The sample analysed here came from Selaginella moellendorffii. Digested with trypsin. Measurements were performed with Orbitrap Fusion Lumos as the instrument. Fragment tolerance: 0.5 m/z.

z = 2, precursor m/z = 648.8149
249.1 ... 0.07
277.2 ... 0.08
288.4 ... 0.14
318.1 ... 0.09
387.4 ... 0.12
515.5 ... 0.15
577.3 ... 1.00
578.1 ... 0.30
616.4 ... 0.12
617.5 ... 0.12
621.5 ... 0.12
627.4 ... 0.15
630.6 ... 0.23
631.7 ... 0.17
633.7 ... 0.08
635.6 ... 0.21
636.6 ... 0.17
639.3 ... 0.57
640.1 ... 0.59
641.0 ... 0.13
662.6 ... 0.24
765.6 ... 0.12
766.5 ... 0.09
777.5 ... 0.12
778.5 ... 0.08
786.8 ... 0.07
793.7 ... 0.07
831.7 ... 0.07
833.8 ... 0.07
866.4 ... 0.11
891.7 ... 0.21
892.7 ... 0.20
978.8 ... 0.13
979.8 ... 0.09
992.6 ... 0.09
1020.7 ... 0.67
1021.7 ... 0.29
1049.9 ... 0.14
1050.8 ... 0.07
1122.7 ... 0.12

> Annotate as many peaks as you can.
m/z 288.4: y(2) +LR
m/z 387.4: y(3) +V
m/z 515.5: y(4) +Q
m/z 662.6: y(5) +F
m/z 777.5: y(6) +D
m/z 891.7: y(7) +N
m/z 1020.7: y(8) +E
m/z 277.2: b(2) +FE
m/z 635.6: b(5) +END
m/z 1122.7: b(9)
m/z 992.6: b(8)-NH3
m/z 249.1: a(2)
m/z 640.1: prec-H2O++
m/z 1021.7: y(8) iso1

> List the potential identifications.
{"FEENDFQVLR": "99%"}

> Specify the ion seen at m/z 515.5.
The peak at m/z 515.5 is y(4): the last 4 residues (QVLR), charge 1+.